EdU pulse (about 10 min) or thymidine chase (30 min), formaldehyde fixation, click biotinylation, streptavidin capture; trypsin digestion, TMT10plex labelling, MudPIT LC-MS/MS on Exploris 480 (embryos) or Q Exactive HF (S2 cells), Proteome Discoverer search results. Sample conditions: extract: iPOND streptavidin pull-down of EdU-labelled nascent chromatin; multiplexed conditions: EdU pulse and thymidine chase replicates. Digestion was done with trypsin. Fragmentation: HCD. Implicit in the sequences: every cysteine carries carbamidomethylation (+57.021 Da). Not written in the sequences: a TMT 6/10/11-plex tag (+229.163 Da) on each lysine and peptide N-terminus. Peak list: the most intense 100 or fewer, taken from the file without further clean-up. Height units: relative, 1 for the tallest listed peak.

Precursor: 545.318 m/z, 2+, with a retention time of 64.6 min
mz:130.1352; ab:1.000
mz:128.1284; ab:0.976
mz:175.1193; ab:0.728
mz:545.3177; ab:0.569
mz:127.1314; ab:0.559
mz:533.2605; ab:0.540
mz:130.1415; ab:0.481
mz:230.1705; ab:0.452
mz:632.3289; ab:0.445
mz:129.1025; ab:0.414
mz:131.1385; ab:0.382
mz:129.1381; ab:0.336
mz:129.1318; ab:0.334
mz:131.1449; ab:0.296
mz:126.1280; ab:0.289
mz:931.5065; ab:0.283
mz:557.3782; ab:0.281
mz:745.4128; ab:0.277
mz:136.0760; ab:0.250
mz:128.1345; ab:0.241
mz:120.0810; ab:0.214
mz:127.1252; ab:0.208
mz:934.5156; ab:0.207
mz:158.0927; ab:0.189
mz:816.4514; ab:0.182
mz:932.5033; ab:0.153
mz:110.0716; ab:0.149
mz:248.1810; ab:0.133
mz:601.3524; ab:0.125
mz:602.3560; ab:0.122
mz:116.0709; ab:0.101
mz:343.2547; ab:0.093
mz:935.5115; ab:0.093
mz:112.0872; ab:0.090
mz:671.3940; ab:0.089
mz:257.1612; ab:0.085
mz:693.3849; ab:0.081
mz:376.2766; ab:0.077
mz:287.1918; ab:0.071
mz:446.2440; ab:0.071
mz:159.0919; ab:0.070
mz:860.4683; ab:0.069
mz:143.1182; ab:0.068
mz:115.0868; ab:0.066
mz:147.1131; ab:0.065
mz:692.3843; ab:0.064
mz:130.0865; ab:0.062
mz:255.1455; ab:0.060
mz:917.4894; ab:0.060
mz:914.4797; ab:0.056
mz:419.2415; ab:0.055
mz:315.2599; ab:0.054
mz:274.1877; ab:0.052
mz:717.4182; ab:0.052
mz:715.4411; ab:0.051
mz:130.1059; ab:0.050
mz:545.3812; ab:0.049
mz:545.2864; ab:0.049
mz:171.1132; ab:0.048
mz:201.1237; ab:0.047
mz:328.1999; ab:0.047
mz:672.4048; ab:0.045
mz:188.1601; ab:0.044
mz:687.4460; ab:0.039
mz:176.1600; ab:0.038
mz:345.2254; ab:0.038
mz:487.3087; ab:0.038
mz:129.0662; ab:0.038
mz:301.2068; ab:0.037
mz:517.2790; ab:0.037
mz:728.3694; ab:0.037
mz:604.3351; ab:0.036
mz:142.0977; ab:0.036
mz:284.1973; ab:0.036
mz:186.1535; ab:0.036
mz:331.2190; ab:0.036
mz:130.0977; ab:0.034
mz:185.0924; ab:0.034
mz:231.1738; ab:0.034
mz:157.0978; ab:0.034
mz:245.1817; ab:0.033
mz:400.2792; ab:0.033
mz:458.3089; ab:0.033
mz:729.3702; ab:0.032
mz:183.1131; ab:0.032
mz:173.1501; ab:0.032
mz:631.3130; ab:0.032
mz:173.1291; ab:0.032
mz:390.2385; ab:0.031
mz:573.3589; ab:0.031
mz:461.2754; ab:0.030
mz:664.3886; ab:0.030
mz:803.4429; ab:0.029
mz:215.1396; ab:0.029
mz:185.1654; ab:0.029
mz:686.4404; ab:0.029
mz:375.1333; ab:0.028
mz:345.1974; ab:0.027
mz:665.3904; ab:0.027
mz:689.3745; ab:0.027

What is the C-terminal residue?
The residue is arginine (R).

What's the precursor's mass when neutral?
Result 1088.621 Da; calc: (m/z − 1.00728) × 2.

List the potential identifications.
GMDVLAVR
Posterior probability: 99%

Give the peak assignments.
112.0872 R-17 immonium
126.1280 reporter
127.1252 reporter
127.1314 reporter
128.1284 reporter
128.1345 reporter
129.1318 reporter
129.1381 reporter
130.1352 reporter
130.1415 reporter
131.1385 reporter
131.1449 reporter
158.0927 y(1)-17
175.1193 y(1)
230.1705 tag ion
231.1738 tag ion isotope
257.1612 y(2)-17
274.1877 y(2)
284.1973 int VLA
287.1918 b(1)
328.1999 y(3)-17
345.2254 y(3)
390.2385 a(2)
458.3089 y(4)
533.2605 b(3)
545.3177 p^2
557.3782 y(5)
604.3351 a(4)
632.3289 b(4)
717.4182 a(5)
745.4128 b(5)
803.4429 y(7)
816.4514 b(6)

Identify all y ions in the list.
y1, y2, y3, y4, y5 and y7.

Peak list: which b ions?
b1, b3, b4, b5 and b6.

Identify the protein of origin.
Pyruvate dehydrogenase E1 component subunit alpha (Pdha1, Q7KVX1), residues 304 to 311; the same sequence is also encoded elsewhere (other genes: 1).